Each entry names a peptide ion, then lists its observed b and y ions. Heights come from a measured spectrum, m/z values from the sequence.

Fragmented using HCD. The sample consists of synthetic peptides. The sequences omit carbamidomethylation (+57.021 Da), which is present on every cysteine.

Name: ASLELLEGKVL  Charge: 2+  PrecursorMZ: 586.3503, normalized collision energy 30
1. 132.10=54 = y1
2. 159.08=26 = b2
3. 231.17=36 = y2
4. 272.16=14 = b3
5. 359.27=12 = y3
6. 401.20=60 = b4
7. 416.29=64 = y4
8. 514.29=47 = b5
9. 545.33=68 = y5
10. 627.37=25 = b6
11. 658.41=78 = y6
12. 756.41=27 = b7
13. 771.50=100 = y7
14. 900.54=59 = y8
15. 941.53=16 = b9
16. 1040.60=45 = b10

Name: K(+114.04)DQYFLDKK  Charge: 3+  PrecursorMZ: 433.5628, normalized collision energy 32
1. 138.11=14 = y2 2+
2. 147.11=24 = y1
3. 179.59=1 = b2 2+
4. 252.16=10 = y4 2+
5. 275.21=94 = y2
6. 325.15=1 = b4 2+
7. 325.70=11 = y5 2+
8. 358.17=18 = b2
9. 390.23=61 = y3
10. 407.23=6 = y6 2+
11. 471.26=2 = y7 2+
12. 486.23=33 = b3
13. 503.32=100 = y4
14. 528.77=11 = y8 2+
15. 649.29=16 = b4
16. 650.39=65 = y5
17. 796.36=4 = b5
18. 813.45=19 = y6
19. 941.51=4 = y7
20. 1056.54=9 = y8

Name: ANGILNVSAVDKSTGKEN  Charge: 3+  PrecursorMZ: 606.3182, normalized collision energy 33
1. 133.06=65 = y1
2. 186.09=53 = b2
3. 243.11=96 = b3
4. 356.19=9 = b4
5. 390.20=7 = y3
6. 447.22=14 = y4
7. 524.77=11 = y10 2+
8. 548.27=20 = y5
9. 568.28=53 = y11 2+
10. 617.82=32 = y12 2+
11. 635.30=22 = y6
12. 674.84=61 = y13 2+
13. 731.38=100 = y14 2+
14. 763.39=21 = y7
15. 787.92=9 = y15 2+
16. 816.43=35 = y16 2+
17. 878.42=40 = y8
18. 977.49=25 = y9
19. 1048.53=22 = y10
20. 1135.56=56 = y11
21. 1234.63=12 = y12

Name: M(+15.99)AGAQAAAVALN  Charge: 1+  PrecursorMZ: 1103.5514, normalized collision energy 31
1. 133.06=2 = y1
2. 219.08=27 = b2
3. 246.14=4 = y2
4. 276.10=15 = b3
5. 317.18=5 = y3
6. 347.14=36 = b4
7. 416.25=2 = y4
8. 475.20=46 = b5
9. 487.29=2 = y5
10. 546.23=65 = b6
11. 558.32=2 = y6
12. 617.27=82 = b7
13. 629.36=3 = y7
14. 688.31=100 = b8
15. 787.38=74 = b9
16. 858.41=48 = b10
17. 971.50=10 = b11

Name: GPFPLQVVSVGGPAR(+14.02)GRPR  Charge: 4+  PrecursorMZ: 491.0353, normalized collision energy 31
1. 155.08=57 = b2
2. 302.15=13 = b3
3. 346.21=4 = y10 3+
4. 375.22=7 = y11 3+
5. 399.20=2 = b4
6. 408.24=5 = y12 3+
7. 440.76=5 = y8 2+
8. 441.27=4 = y13 3+
9. 469.28=43 = y9 2+
10. 483.95=6 = y14 3+
11. 512.29=4 = b5
12. 518.81=28 = y10 2+
13. 521.65=7 = y15 3+
14. 554.00=60 = y16 3+
15. 562.33=100 = y11 2+
16. 596.34=1 = b18 3+
17. 603.02=27 = y17 3+
18. 611.86=64 = y12 2+
19. 640.35=9 = b6
20. 661.39=61 = y13 2+
21. 725.42=85 = y14 2+
22. 739.41=7 = b7
23. 781.97=29 = y15 2+
24. 830.49=2 = y16 2+

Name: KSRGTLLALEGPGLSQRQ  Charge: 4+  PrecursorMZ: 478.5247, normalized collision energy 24
1. 147.08=3 = y1
2. 259.64=15 = y4 2+
3. 303.18=7 = y2
4. 316.18=7 = y5 2+
5. 357.22=3 = b10 3+
6. 376.22=3 = b11 3+
7. 378.74=5 = b7 2+
8. 393.22=46 = y7 2+
9. 408.58=1 = b12 3+
10. 414.26=17 = b8 2+
11. 421.73=16 = y8 2+
12. 427.58=5 = b13 3+
13. 431.24=21 = y3
14. 465.28=2 = b14 3+
15. 470.80=33 = b9 2+
16. 494.29=3 = b15 3+
17. 518.27=100 = y4
18. 535.32=21 = b10 2+
19. 563.83=76 = b11 2+
20. 589.01=2 = b17 3+
21. 612.36=2 = b12 2+
22. 631.35=14 = y5
23. 640.87=80 = b13 2+
24. 643.39=1 = b6
25. 688.37=26 = y6
26. 697.41=9 = b14 2+
27. 756.47=2 = b7
28. 785.43=4 = y7
29. 827.51=4 = b8
30. 842.45=3 = y8
31. 940.59=1 = b9

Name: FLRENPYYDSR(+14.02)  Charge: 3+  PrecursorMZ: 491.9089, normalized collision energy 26
1. 189.13=1 = y1
2. 276.17=44 = y2
3. 277.63=4 = y4 2+
4. 330.68=11 = b5 2+
5. 379.20=35 = b6 2+
6. 391.19=26 = y3
7. 407.69=19 = y6 2+
8. 460.73=3 = b7 2+
9. 542.27=1 = b8 2+
10. 546.30=3 = b4
11. 554.26=100 = y4
12. 607.28=8 = y9 2+
13. 660.35=73 = b5
14. 663.83=6 = y10 2+
15. 717.32=16 = y5
16. 814.37=5 = y6
17. 920.46=8 = b7

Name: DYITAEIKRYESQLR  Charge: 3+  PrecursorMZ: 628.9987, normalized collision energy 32
1. 175.12=3 = y1
2. 279.10=27 = b2
3. 392.18=4 = b3
4. 476.25=2 = y7 2+
5. 493.23=2 = b4
6. 503.29=2 = y4
7. 540.30=2 = y8 2+
8. 596.84=6 = y9 2+
9. 661.36=10 = y10 2+
10. 696.88=27 = y11 2+
11. 747.41=100 = y12 2+
12. 803.95=47 = y13 2+

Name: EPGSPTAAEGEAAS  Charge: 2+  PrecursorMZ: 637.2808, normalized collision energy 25
1. 106.05=16 = y1
2. 177.09=56 = y2
3. 227.10=1 = b2
4. 248.12=10 = y3
5. 284.12=2 = b3
6. 371.16=8 = b4
7. 434.19=6 = y5
8. 563.23=5 = y6
9. 569.26=6 = b6
10. 634.27=2 = y7
11. 640.29=13 = b7
12. 705.30=2 = y8
13. 711.33=37 = b8
14. 840.37=49 = b9
15. 897.39=30 = b10
16. 903.41=15 = y10
17. 990.44=4 = y11
18. 1026.44=100 = b11
19. 1047.46=4 = y12
20. 1097.47=80 = b12
21. 1168.51=6 = b13

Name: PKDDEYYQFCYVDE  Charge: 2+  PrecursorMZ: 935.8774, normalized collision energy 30
1. 148.06=30 = y1
2. 226.15=23 = b2
3. 263.09=100 = y2
4. 341.18=8 = b3
5. 362.16=17 = y3
6. 456.21=22 = b4
7. 520.22=20 = b8 2+
8. 525.22=16 = y4
9. 585.25=42 = b5
10. 593.76=10 = b9 2+
11. 673.77=16 = b10 2+
12. 685.25=21 = y5
13. 748.31=74 = b6
14. 755.30=11 = b11 2+
15. 862.35=9 = b13 2+
16. 911.38=70 = b7
17. 1039.44=72 = b8
18. 1186.51=48 = b9
19. 1346.54=45 = b10
20. 1509.60=22 = b11
21. 1608.67=9 = b12

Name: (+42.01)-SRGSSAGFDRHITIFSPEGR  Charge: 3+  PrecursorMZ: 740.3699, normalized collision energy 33
1. 175.12=30 = y1
2. 232.14=100 = y2
3. 286.15=19 = b2
4. 458.24=19 = y4
5. 532.25=49 = b10 2+
6. 545.27=11 = y5
7. 600.78=12 = b11 2+
8. 645.30=11 = b7
9. 656.86=69 = y11 2+
10. 692.34=38 = y6
11. 707.84=9 = b13 2+
12. 764.39=13 = b14 2+
13. 805.42=22 = y7
14. 816.42=9 = y14 2+
15. 837.92=16 = b15 2+
16. 851.94=12 = y15 2+
17. 881.44=18 = b16 2+
18. 895.45=8 = y16 2+
19. 906.47=55 = y8
20. 907.39=48 = b9
21. 967.48=23 = y18 2+
22. 994.48=51 = b18 2+
23. 1019.55=21 = y9
24. 1023.00=12 = b19 2+
25. 1156.61=34 = y10

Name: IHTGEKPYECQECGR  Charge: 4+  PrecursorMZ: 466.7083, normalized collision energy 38
1. 175.12=25 = y1
2. 196.59=4 = y3 2+
3. 232.14=52 = y2
4. 251.15=88 = b2
5. 255.14=3 = b7 3+
6. 352.20=12 = b3
7. 382.21=2 = b7 2+
8. 392.17=100 = y3
9. 409.22=2 = b4
10. 463.74=9 = b8 2+
11. 521.21=32 = y4
12. 528.26=7 = b9 2+
13. 538.26=12 = b5
14. 608.28=6 = b10 2+
15. 649.27=4 = y5
16. 666.36=5 = b6
17. 926.47=2 = b8
18. 1055.52=2 = b9